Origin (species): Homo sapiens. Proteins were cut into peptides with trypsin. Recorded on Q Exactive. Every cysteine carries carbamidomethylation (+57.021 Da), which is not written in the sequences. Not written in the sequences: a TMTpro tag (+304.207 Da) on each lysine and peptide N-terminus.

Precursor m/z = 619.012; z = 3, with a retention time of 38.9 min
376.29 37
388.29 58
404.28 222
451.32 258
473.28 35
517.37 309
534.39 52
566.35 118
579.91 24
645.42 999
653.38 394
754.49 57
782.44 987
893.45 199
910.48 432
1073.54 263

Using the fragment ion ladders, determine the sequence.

The neutral mass is 1854.014 Da for the 3+ precursor at m/z 619.012.

y series, reading in from the C-terminus, initial value water plus a proton (19.018):
y1 451.32: +432.30 = K(+304.21)
y2 566.35: +115.03 = D
y3 653.38: +87.03 = S
y5 910.48: +257.10 = a gap consistent with A + W, or C(+57.02) + P, or E + Q
y6 1073.54: +163.06 = Y
From the final y ion to the whole peptide (MH+): 781.48 = a stretch that the mass alone does not identify

With a proton (1.007) as the starting point, the b ladder from the N-terminus reads:
b1 404.28: +403.27 = V with the terminal +304.21
b2 517.37: +113.09 = L/I
b3 645.42: +128.05 = Q

Given the precursor mass, the b ion at 645.42 and the y ion at 1073.54 break bonds that are 137.07 apart: H

Together the steps give VLQHY{257.10}SDK, with each open stretch written as its mass. L = Leu or Ile.

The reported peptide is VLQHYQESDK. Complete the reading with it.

QE accounts for the 257.10 gap (calc. 257.101).
Whole peptide: calculated 1854.013 Da, measured 1854.014.

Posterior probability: 99%
Matched peaks: 376.29 is a1, 404.28 is b1, 451.32 is y1, 473.28 is b5^2, 517.37 is b2, 566.35 is y2, 645.42 is b3, 653.38 is y3, 893.45 is y5-17, 910.48 is y5, 1073.54 is y6